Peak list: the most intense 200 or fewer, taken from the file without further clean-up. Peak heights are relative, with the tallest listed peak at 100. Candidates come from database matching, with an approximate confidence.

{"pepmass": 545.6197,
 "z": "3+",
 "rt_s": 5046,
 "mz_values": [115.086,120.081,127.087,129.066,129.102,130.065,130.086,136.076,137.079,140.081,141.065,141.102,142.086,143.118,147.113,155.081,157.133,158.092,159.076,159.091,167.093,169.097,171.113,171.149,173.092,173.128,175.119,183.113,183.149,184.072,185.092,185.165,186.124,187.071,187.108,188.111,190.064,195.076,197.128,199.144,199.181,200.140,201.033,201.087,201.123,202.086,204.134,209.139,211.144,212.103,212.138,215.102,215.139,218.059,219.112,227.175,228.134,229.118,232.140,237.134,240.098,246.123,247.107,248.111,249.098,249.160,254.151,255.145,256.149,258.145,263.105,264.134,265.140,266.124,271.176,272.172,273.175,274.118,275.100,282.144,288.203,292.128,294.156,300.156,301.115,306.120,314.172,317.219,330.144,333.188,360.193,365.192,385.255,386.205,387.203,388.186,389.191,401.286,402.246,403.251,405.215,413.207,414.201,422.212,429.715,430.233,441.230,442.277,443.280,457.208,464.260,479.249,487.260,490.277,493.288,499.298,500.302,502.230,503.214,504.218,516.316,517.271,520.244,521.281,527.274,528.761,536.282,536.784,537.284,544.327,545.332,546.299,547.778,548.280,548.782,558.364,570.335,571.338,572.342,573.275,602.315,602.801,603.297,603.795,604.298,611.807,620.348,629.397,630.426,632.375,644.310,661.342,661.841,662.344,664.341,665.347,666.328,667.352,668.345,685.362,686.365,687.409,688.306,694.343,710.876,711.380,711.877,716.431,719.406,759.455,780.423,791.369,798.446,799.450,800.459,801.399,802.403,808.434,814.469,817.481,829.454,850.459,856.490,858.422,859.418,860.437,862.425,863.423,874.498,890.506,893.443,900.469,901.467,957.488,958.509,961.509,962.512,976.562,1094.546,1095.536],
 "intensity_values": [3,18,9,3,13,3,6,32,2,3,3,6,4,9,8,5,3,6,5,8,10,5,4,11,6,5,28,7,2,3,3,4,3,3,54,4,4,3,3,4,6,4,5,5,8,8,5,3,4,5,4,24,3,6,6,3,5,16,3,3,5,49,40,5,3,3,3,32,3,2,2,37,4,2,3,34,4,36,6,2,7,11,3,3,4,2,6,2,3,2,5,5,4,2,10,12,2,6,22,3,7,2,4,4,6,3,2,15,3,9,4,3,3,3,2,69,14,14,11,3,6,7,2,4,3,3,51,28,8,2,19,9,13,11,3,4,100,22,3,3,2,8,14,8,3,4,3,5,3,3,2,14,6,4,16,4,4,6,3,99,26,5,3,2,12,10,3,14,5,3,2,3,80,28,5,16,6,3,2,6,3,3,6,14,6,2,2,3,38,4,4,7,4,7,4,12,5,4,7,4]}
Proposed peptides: {"DVVVQHVH[+57.0215]FDGLGR": 0.80, "DVVVQH[+57.0215]VHFDGLGR": 0.05}
Positional isomers that this scan does not fully resolve.
Protein: Sorting and assembly machinery component 50 homolog (Samm50, Q8BGH2) | Protein positions: 44-57 | Taxon: Mus musculus
Interpreted peaks under the best match: y1 at 175.119 | y2 at 232.140 | y4 at 402.246 | y5 at 517.271 | y6 at 664.341 | y7 at 858.422 | y7++ at 429.715 | y8 at 957.488 | y8++ at 479.249 | y9 at 1094.546 | y9++ at 547.778 | y10++ at 611.807 | y11++ at 661.342 | y11+++ at 441.230 | y12++ at 710.876 | b2 at 215.102 | b3 at 314.172 | y1-NH3 at 158.092 | y10-H2O++ at 602.801 | y10-NH3++ at 603.297 | a2 at 187.108 | Imm-F at 120.081 | a2 isotope at 188.111 | y4 isotope at 403.251 | y9++ isotope at 548.280 | y9++ 2nd isotope at 548.782 | y10-NH3++ isotope at 603.795 | y10-NH3++ 2nd isotope at 604.298 | y11++ isotope at 661.841 | y11++ 2nd isotope at 662.344 | y6 isotope at 665.347 | y12++ isotope at 711.380 | y12++ 2nd isotope at 711.877 | y7 isotope at 859.418

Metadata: The analysed material came from Mus musculus. Cleavage enzyme: trypsin. The mass spectrometer used was Q Exactive Plus, with HCD as the fragmentation method.